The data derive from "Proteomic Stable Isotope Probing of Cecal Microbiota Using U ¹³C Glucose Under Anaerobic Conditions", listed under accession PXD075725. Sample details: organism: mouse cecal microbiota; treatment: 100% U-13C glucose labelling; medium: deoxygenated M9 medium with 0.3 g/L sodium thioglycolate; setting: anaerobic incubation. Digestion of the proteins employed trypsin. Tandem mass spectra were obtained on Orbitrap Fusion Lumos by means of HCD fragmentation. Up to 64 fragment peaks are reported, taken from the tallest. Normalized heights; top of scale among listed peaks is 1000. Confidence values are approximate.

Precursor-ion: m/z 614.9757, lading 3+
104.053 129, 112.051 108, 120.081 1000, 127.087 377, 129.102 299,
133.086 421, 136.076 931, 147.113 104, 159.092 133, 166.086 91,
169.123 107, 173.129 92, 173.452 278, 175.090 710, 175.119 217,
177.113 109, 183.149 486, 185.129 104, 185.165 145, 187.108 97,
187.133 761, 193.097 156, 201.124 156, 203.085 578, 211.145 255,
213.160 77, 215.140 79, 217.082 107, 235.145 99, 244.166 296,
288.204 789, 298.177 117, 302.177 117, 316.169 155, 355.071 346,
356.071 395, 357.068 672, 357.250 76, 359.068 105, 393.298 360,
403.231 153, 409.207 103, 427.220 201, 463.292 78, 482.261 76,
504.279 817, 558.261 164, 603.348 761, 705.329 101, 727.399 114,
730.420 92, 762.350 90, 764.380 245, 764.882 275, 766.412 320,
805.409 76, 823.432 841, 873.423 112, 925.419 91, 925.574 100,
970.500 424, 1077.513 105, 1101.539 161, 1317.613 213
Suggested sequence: AMIPLSEMFGYVTDLR (prob. 0.99)
Molecular formula: C83H131N19O24S2 | Precursor mass error: -0.2 ppm | Backbone bonds with an ion: 12 of 15 | Observed mass: 1841.905 Da | Stretches of unproven order: A1-M2, P4-L5, S6-E7
Peak labels:
y(1) 175.119
y(2) 288.204
y(3) 403.231
y(4) 504.279
y(5) 603.348
y(5)++ 302.177
y(6) 766.412
y(7) 823.432
y(8) 970.500
y(9) 1101.539
y(11) 1317.613
y(13)++ 764.380
b(2) 203.085
b(3) 316.169
b(8) 873.423
b(10) 1077.513
a(2) 175.090
internal-LS-CO 173.129
internal-IP-CO 183.149
internal-LS 201.124
internal-IP 211.145
internal-SE 217.082
internal-PLS 298.177
internal-PLSE 427.220
internal-PLSEM 558.261
internal-PLSEMF 705.329
imm(M) 104.053
imm(F) 120.081
imm(Y) 136.076
y(13)++ isotope 764.882